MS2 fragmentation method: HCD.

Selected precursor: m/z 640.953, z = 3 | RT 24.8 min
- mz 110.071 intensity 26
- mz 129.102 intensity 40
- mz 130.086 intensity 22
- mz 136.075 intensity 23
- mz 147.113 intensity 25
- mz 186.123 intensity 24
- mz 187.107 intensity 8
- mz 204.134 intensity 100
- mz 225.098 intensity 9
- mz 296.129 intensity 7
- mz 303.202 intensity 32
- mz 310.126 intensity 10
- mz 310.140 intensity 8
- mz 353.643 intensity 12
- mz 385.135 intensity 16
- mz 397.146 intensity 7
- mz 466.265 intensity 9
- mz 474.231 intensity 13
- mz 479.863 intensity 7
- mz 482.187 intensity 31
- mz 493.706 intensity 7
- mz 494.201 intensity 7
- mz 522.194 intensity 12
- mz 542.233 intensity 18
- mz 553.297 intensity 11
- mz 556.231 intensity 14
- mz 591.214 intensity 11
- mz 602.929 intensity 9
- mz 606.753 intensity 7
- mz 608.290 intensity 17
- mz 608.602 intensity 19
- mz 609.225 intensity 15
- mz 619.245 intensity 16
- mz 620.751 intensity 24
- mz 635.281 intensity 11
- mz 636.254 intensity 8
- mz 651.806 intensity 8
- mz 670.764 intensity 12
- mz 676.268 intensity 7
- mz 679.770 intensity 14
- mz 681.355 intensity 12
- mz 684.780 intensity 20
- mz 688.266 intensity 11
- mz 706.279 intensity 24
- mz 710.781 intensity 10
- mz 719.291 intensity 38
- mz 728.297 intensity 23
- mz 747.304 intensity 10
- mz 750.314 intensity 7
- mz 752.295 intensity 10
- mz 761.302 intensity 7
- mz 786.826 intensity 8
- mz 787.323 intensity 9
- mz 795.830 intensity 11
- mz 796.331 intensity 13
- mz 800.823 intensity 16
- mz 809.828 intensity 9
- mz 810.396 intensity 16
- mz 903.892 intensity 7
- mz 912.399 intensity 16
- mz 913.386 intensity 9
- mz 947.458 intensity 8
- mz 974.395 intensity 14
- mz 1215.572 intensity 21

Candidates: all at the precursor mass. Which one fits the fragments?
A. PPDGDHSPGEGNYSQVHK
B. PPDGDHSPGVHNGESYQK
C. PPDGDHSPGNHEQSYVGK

C fits best.

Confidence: 99%
Annotation: 147.11 [y1], 204.13 [y2], 303.20 [y3], 466.27 [y4], 553.30 [y5], 681.36 [y6], 810.40 [y7], 947.46 [y8], 474.23 [y8(2+)], 1215.57 [y11], 608.29 [y11(2+)], 651.81 [y12(2+)], 912.40 [y17(2+)], 608.60 [y17(3+)], 310.14 [b3], 482.19 [b5], 619.25 [b6], 310.13 [b6(2+)], 706.28 [b7], 353.64 [b7(2+)], 974.40 [b10], 556.23 [b11(2+)], 620.75 [b12(2+)], 684.78 [b13(2+)], 728.30 [b14(2+)], 809.83 [b15(2+)], 129.10 [y1-H2O], 130.09 [y1-NH3], 186.12 [y2-H2O], 187.11 [y2-NH3], 903.89 [y17-NH3(2+)], 688.27 [b7-H2O], 676.27 [b13-NH3(2+)], 719.29 [b14-H2O(2+)], 800.82 [b15-H2O(2+)], 635.28 [parent-NH3(3+)], 225.10 [int. HS], 385.14 [int. PDGD], 397.15 [int. GDHS], 522.19 [int. PDGDH], 609.23 [int. PDGDHS], 110.07 [immonium H], 136.08 [immonium Y]